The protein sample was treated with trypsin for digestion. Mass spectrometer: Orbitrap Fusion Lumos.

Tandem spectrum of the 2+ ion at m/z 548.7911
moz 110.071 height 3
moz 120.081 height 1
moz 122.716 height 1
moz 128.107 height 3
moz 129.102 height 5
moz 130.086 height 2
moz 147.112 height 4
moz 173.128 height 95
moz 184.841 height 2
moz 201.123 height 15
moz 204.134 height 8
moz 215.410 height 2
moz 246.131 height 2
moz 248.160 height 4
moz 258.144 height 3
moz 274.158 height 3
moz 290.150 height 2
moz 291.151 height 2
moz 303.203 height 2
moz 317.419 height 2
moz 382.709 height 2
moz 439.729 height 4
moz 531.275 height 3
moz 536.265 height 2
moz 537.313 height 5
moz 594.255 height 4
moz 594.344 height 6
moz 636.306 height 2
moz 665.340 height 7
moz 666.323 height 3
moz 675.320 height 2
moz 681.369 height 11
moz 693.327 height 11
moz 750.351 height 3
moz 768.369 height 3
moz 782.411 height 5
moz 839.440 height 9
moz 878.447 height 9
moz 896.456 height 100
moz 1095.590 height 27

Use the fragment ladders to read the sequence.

From precursor m/z 548.7911 and charge 2+, the neutral mass comes to 1095.568 Da.

Starting from water plus a proton (19.018), the y series reads from the C-terminus:
y1 147.112: +128.094 = K
y2 204.134: +57.022 = G
y3 303.203: +99.069 = V
y5 537.313: +234.110 = a gap that fits A + Y, or F + S, or H + P (order open)
y6 594.344: +57.031 = G
y7 681.369: +87.025 = S
y8 782.411: +101.042 = T
y9 839.440: +57.029 = G
y10 896.456: +57.016 = G
Step from the last y ion to MH+: 200.12 = a gap that fits L/I + S, or T + V (order open)

b ladder, read from the N-terminal end, beginning with a proton (1.007):
b2 201.123: +200.116 = a gap that fits L/I + S, or T + V (order open)
b3 258.144: +57.021 = G

Putting the steps together: {200.116}GGTSG{234.110}VGK. This is not a full sequence.

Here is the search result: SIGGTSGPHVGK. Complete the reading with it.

200.116 = SI (calculated 200.116)
234.110 = PH (calculated 234.112)
Total: 1095.567 Da calculated, 1095.568 Da from the precursor.

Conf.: 99%
Fragment matches: 110.071 [imm(H)]; 129.102 [y1-H2O]; 130.086 [y1-NH3]; 147.112 [y1]; 173.128 [a2]; 201.123 [b2]; 204.134 [y2]; 258.144 [b3]; 303.203 [y3]; 382.709 [y8-H2O^2+]; 439.729 [y10-H2O^2+]; 537.313 [y5]; 594.344 [y6]; 681.369 [y7]; 782.411 [y8]; 839.440 [y9]; 878.447 [y10-H2O]; 896.456 [y10]